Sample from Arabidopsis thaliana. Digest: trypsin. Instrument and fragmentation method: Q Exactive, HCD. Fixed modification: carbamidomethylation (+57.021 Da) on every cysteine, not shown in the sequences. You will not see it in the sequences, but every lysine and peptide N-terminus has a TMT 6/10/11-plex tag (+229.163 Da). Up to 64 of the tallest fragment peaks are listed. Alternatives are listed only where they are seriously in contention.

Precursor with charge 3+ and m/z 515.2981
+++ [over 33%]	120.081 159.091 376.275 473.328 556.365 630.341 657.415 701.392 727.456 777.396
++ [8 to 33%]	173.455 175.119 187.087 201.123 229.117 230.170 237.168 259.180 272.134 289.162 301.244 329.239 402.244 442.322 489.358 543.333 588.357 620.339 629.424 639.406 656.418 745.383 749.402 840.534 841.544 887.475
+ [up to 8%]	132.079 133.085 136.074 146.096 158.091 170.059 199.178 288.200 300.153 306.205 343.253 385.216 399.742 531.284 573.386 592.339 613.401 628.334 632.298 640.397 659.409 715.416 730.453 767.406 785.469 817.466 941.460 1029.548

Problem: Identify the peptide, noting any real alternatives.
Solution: VINTWADIINR
Confidence: 0.99

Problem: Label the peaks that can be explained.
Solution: 158.091 = y1-NH3, 159.091 = immonium W, 175.119 = y1, 230.170 = tag ion, 272.134 = y2-NH3, 289.162 = y2, 300.153 = internal ADI, 301.244 = a1, 329.239 = b1, 385.216 = y3-NH3, 402.244 = y3, 442.322 = b2, 556.365 = b3, 639.406 = b4-H2O, 657.415 = b4, 701.392 = y6, 887.475 = y7, 1029.548 = b7

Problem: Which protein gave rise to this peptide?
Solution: Photosystem II protein D1 (psbA, P83755), residues 313 to 323.

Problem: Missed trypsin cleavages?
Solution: No.